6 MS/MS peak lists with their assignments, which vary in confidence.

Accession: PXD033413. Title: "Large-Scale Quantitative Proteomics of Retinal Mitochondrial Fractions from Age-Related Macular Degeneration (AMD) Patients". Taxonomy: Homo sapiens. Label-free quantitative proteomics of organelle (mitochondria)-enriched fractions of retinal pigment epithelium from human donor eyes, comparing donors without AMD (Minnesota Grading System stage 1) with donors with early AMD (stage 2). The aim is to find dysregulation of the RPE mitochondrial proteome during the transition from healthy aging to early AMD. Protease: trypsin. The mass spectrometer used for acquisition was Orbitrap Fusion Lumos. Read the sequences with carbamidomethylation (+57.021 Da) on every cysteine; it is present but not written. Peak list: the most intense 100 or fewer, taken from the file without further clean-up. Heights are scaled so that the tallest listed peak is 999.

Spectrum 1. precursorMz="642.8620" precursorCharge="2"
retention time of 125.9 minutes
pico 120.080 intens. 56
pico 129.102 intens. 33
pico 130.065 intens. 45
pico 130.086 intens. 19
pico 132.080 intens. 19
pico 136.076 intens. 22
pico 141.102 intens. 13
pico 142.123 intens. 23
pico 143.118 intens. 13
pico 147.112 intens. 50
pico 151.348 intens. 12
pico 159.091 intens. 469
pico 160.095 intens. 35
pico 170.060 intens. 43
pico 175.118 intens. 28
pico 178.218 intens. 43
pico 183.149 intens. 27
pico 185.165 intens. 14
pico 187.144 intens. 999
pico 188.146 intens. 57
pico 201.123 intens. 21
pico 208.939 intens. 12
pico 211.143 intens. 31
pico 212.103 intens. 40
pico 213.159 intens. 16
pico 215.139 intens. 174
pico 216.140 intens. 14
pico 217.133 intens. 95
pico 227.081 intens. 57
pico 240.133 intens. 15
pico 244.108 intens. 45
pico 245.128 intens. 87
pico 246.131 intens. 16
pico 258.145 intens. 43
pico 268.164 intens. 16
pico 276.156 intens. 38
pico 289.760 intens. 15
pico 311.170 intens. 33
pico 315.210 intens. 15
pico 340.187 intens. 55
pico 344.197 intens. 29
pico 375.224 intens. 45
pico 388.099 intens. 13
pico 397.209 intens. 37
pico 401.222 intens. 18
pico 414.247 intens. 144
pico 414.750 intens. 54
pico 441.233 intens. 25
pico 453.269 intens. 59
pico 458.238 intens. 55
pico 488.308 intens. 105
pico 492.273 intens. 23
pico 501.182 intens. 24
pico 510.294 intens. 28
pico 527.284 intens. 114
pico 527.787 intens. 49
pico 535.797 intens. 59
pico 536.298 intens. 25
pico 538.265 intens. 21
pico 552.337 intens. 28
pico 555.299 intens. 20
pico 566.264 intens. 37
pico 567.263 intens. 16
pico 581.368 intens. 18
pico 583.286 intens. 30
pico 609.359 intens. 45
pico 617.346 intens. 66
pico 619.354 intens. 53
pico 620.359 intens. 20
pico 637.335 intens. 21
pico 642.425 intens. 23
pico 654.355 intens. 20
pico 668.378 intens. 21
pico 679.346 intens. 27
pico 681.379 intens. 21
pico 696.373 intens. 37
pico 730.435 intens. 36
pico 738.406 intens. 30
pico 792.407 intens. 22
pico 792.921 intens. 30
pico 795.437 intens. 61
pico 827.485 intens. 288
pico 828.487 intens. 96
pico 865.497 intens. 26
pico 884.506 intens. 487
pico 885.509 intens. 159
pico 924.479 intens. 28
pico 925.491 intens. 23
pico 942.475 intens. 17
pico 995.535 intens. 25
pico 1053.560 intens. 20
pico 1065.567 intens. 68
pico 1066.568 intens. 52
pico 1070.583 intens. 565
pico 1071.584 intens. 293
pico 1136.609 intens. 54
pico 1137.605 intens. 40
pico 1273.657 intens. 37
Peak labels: 129.10 (y1-18), 130.09 (y1-17), 147.11 (y1), 159.09 (W immonium), 160.10 (W immonium+i), 183.15 (int(PL-28)), 185.17 (int(LV-28)), 187.14 (a2), 188.15 (a2+i), 211.14 (int(PL)), 213.16 (int(LV)), 215.14 (b2), 216.14 (b2+i), 244.11 (int(WG)), 258.15 (y2-18), 268.16 (int(GPL)), 276.16 (y2), 340.19 (int(PLE)), 375.22 (y3), 397.21 (int(GPLE)), 401.22 (b3), 414.25 (y7^2), 414.75 (y7^2+i), 453.27 (int(PLEL)), 458.24 (b4), 488.31 (y4), 527.28 (y9-17^2), 527.79 (y9-17^2+i), 535.80 (y9^2), 536.30 (y9^2+i), 552.34 (int(PLELV)), 555.30 (b5), 617.35 (y5), 668.38 (b6), 681.38 (int(PLELVE)), 730.44 (y6), 827.49 (y7), 828.49 (y7+i), 884.51 (y8), 885.51 (y8+i), 1053.56 (y9-17), 1070.58 (y9), 1071.58 (y9+i)
Peptide: TIWGPLELVEK
Probability: 0.99
Mass error: -2.4 ppm | Cleavages seen: 9 of 10 | Residues whose order the peaks leave open: T1-I2

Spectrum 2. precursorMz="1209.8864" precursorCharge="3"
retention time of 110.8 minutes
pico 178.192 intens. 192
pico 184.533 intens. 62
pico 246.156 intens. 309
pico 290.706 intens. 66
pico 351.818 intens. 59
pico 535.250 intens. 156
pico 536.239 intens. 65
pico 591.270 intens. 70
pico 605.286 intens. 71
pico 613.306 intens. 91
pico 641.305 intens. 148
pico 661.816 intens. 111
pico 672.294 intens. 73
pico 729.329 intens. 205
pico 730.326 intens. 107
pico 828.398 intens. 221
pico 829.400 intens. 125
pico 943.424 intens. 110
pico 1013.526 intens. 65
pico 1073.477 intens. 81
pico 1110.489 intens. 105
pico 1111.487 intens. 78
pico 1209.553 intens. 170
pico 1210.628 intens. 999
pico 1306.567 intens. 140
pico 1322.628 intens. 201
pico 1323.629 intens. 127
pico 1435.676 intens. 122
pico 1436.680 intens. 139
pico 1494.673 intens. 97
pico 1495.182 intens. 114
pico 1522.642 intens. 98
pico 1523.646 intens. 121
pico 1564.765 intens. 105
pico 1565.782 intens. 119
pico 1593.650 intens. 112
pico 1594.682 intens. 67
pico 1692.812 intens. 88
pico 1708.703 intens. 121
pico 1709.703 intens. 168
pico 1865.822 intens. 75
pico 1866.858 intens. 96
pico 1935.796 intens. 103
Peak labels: 246.16 (y2), 535.25 (y5), 605.29 (b11^2), 613.31 (a5), 641.31 (b5), 661.82 (b12^2), 729.33 (y7), 730.33 (y7+i), 828.40 (y8), 829.40 (y8+i), 943.42 (y9), 1110.49 (b10), 1111.49 (b10+i), 1306.57 (y12), 1322.63 (b12), 1323.63 (b12+i), 1522.64 (y14), 1523.65 (y14+i), 1564.77 (b14), 1692.81 (b15), 1708.70 (y16), 1709.70 (y16+i)
Peptide: FLNEHPGGEEVLLEQAGVDASESFEDVGHSSDAR
Probability: 0.90
Mass error: -0.6 ppm | Cleavages seen: 14 of 33 | Residues whose order the peaks leave open: F1-H5, P6-E10, L13-E14, A16-V18, D19-A20, S21-E22, S23-E25, G28-H29, S30-D32, A33-R34

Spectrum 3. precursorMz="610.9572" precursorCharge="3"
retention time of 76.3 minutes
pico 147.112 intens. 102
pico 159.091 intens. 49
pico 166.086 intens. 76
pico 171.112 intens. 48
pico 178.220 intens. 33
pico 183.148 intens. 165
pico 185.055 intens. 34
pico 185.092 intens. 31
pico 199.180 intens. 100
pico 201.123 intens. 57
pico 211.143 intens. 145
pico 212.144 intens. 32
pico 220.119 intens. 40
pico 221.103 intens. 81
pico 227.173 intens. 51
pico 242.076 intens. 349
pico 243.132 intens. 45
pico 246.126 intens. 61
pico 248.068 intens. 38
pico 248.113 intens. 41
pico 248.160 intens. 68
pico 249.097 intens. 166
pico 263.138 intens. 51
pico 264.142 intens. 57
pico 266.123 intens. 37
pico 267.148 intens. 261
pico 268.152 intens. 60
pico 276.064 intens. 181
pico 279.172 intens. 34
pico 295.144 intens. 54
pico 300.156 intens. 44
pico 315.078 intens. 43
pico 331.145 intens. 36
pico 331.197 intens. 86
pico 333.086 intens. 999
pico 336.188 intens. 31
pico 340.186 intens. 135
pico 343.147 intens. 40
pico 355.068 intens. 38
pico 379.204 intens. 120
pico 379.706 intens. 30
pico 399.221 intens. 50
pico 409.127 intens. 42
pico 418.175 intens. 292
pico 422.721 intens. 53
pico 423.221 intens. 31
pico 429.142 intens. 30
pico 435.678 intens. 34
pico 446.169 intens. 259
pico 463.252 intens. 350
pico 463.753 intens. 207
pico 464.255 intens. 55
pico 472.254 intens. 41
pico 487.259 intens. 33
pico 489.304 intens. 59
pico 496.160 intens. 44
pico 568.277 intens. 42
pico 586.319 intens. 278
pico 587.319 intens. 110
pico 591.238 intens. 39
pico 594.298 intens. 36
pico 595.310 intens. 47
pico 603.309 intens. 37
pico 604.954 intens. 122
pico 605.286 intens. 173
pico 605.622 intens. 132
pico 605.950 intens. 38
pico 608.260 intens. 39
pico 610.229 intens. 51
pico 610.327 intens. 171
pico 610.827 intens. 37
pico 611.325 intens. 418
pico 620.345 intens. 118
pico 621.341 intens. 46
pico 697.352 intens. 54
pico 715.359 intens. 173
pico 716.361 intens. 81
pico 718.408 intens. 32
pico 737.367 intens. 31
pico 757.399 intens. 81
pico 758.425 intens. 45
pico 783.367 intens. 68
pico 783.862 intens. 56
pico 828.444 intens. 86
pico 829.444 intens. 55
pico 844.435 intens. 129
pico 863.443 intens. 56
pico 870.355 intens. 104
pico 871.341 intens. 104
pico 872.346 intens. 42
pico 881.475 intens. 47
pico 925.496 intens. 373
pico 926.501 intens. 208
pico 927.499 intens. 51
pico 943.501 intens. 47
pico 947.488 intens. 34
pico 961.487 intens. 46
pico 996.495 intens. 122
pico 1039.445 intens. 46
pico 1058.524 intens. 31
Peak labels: 147.11 (y1), 248.11 (b2-18), 248.16 (y2), 249.10 (b2-17), 266.12 (b2), 379.20 (y6^2), 379.71 (y6^2+i), 409.13 (b3-17), 422.72 (y7^2), 423.22 (y7^2+i), 435.68 (b7-18^2), 463.25 (y8-18^2), 463.75 (y8-18^2+i), 464.26 (y8-18^2+2i), 472.25 (y8^2), 489.30 (y4), 496.16 (b4-17), 594.30 (y10-18^2), 603.31 (y10^2), 604.95 (precursor-18^3), 605.29 (precursor-17^3), 605.62 (precursor-17^3+i), 608.26 (b5-18), 620.35 (y5), 757.40 (y6), 783.37 (y13^2), 783.86 (y13^2+i), 844.44 (y7), 870.36 (b7-18), 871.34 (b7-17), 872.35 (b7-17+i), 925.50 (y8-18), 926.50 (y8-18+i), 927.50 (y8-18+2i), 943.50 (y8), 1058.52 (y9)
Peptide: QHCSLFDVSHMLQTK
Probability: 0.99
Mass error: -3.0 ppm | Cleavages seen: 10 of 14 | Residues whose order the peaks leave open: Q1-H2, C3-L5, L12-Q13

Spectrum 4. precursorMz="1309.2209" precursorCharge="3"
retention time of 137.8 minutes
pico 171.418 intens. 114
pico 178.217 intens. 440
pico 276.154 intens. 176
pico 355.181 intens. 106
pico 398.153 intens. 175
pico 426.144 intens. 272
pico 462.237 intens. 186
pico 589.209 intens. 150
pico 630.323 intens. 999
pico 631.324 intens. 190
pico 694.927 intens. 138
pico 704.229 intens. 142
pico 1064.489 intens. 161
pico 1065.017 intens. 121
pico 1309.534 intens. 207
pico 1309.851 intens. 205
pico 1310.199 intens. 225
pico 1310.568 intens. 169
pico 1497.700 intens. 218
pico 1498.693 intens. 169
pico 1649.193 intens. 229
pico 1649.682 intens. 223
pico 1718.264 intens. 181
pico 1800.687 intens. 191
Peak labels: 276.15 (y2), 398.15 (a3), 426.14 (b3), 462.24 (y3), 589.21 (b4), 630.32 (y5), 631.32 (y5+i), 704.23 (b5)
Peptide: [Acetyl]-MDHYDSQQTNDYMQPEEDWDRDLLLDPAWEK
Probability: 0.60

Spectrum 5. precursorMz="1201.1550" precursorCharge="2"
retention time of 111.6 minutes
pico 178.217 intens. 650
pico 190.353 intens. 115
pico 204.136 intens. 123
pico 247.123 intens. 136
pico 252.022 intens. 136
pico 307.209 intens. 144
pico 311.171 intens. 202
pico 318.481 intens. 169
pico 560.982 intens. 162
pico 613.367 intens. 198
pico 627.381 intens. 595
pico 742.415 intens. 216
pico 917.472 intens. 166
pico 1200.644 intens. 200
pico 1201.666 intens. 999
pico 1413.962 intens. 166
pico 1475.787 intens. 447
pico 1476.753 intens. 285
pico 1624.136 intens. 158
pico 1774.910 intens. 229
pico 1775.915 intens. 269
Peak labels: 204.14 (y2), 311.17 (b3-18), 627.38 (y6), 742.42 (y7), 1475.79 (y14), 1774.91 (b17), 1775.92 (b17+i)
Peptide: NITLSLVANPSHLEAVDPVVQGK
Probability: 0.60

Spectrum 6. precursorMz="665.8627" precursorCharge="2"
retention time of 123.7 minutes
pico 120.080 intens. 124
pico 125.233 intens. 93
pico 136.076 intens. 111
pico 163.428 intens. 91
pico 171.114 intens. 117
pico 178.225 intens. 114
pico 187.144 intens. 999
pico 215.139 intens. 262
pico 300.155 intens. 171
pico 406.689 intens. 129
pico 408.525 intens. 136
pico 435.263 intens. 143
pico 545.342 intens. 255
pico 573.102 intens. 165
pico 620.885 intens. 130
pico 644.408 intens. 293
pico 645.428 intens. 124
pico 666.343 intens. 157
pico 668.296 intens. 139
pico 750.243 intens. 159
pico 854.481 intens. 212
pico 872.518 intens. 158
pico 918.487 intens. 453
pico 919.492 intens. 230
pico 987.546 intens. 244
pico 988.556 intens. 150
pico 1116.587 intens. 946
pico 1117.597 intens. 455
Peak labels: 187.14 (a2), 215.14 (b2), 545.34 (y5), 644.41 (y6), 872.52 (y8), 987.55 (y9), 988.56 (y9+i), 1116.59 (y10), 1117.60 (y10+i)
Peptide: TIEDDLVSALVR
Probability: 0.90
Mass error: -2.4 ppm | Cleavages seen: 5 of 11 | Residues whose order the peaks leave open: T1-I2, D5-L6, S8-R12